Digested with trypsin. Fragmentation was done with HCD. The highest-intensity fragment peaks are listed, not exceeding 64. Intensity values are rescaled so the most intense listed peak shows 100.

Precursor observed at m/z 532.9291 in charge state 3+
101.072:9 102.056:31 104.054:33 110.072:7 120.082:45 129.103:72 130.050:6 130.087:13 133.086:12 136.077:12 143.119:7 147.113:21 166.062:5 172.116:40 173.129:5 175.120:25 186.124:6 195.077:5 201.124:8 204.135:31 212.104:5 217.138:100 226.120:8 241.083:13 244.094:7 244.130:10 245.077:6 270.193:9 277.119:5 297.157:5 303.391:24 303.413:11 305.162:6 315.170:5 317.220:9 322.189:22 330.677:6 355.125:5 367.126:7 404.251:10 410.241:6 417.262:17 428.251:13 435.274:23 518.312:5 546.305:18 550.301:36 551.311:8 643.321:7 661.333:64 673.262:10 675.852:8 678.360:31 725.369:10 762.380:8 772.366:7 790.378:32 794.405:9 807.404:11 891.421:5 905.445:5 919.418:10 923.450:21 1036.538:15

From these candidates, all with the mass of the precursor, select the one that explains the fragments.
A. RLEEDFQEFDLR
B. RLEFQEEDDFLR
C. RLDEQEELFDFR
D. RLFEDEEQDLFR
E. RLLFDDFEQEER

D fits best. The b and y ion matches total 5 for A, 5 for B, 3 for C, 12 for D and 2 for E.

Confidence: 99%
Fragment ions:
  661.333 b5
  120.082 imm. F
  550.301 y4
  790.378 b6
  678.360 y5
  102.056 imm. E
  175.120 y1
  435.274 y3
  322.189 y2
  546.305 b4
  417.262 b3
  807.404 y6
  919.418 b7
  101.072 imm. Q
  270.193 b2
  762.380 a6
  772.366 b6-H2O
  643.321 b5-H2O
  305.162 y2-NH3
  330.677 y5-H2O(2+)
  891.421 a7
  518.312 a4